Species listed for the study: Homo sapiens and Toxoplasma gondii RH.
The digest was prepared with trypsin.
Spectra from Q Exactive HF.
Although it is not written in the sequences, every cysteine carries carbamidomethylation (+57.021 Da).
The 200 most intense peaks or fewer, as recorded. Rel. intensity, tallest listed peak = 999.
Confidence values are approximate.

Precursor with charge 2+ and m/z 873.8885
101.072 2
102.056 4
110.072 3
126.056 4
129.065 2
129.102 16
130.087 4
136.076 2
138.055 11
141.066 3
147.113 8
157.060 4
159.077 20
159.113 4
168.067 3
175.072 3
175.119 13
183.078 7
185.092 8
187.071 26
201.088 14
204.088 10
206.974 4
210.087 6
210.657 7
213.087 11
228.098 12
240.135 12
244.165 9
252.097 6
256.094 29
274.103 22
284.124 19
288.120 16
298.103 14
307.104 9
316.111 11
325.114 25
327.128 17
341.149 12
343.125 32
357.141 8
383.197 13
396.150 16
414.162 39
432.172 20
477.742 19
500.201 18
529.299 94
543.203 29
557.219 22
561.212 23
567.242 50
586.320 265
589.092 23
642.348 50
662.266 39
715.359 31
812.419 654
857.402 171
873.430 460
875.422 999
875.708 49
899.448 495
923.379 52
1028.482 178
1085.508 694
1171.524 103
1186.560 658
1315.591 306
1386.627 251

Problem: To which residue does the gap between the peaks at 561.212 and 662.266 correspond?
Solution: Difference 101.054, in line with threonine (T) (residue mass 101.048).

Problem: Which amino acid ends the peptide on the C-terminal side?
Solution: Lysine, i.e. K.

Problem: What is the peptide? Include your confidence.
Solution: DASSAETGESPEGPGEVK
Assignment confidence: 0.99

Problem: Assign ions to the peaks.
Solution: 102.06 (Imm-E), 129.10 (y1-H2O), 130.09 (y1-NH3), 147.11 (y1), 157.06 (internal SS-H2O), 159.08 (a2), 175.07 (internal SS), 183.08 (internal AE-H2O), 185.09 (internal SP), 187.07 (b2), 201.09 (internal AE), 256.09 (b3-H2O), 274.10 (b3), 284.12 (internal PEG), 288.12 (internal SAE), 343.13 (b4-H2O), 414.16 (b5-H2O), 432.17 (b5), 529.30 (y5), 543.20 (b6-H2O), 561.21 (b6), 567.24 (internal PEGPGE), 586.32 (y6), 662.27 (b7), 715.36 (y7), 812.42 (y8), 899.45 (y9), 1028.48 (y10), 1085.51 (y11), 1186.56 (y12), 1315.59 (y13), 1386.63 (y14)

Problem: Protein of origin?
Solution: 26S proteasome non-ATPase regulatory subunit,putative (BN1205_049350, B9Q0T7, Toxoplasma gondii), residues 633 to 650.